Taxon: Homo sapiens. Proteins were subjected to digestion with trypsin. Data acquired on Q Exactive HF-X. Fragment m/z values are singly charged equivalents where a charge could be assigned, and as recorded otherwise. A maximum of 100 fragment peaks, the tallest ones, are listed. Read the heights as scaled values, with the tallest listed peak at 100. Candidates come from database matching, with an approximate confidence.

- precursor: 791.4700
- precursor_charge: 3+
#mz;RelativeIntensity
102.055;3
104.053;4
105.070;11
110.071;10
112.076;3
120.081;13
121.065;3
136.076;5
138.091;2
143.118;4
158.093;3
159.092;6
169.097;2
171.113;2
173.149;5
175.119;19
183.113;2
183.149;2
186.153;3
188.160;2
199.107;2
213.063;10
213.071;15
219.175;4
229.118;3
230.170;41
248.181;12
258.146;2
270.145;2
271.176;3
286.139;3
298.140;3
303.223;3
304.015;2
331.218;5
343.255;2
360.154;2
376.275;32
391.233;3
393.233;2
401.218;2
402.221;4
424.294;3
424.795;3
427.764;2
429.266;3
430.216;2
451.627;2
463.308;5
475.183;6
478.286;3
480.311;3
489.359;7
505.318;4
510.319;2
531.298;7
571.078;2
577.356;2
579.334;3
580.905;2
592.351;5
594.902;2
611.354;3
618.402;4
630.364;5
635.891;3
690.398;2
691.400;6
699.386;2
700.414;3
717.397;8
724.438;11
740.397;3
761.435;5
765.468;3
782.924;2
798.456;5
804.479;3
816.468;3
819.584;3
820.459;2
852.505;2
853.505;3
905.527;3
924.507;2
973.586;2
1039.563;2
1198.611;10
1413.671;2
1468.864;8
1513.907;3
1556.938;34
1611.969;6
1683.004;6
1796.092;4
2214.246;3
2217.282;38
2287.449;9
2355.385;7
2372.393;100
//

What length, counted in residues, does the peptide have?
Number of residues: 18.

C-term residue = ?
R = arginine.

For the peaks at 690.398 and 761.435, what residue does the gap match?
Difference 71.037, in line with alanine (A) (residue mass 71.037).

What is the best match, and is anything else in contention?
[+229.1629]-TAEVSVPK[+229.1629]ELVALMSAIR
Confidence: confident

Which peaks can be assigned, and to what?
102.055 [Imm-E], 104.053 [Imm-M], 158.093 [y1-NH3], 175.119 [y1], 230.170 [tag ion], 271.176 [y2-NH3], 303.223 [a1], 331.218 [b1], 478.286 [y9-H2O^2], 531.298 [b3], 630.364 [b4], 635.891 [b8^2], 690.398 [y6], 699.386 [b5-H2O], 700.414 [b9^2], 717.397 [b5], 761.435 [y7], 798.456 [b6-H2O], 816.468 [b6], 973.586 [y9], 1556.938 [y12], 1611.969 [b11], 1683.004 [b12], 1796.092 [b13], 2372.393 [prec]

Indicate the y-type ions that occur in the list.
y1, y6, y7, y9 and y12.

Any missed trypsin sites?
1; cleavage was missed after K8.

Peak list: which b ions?
b1, b3, b4, b5, b6, b8, b9, b11, b12 and b13.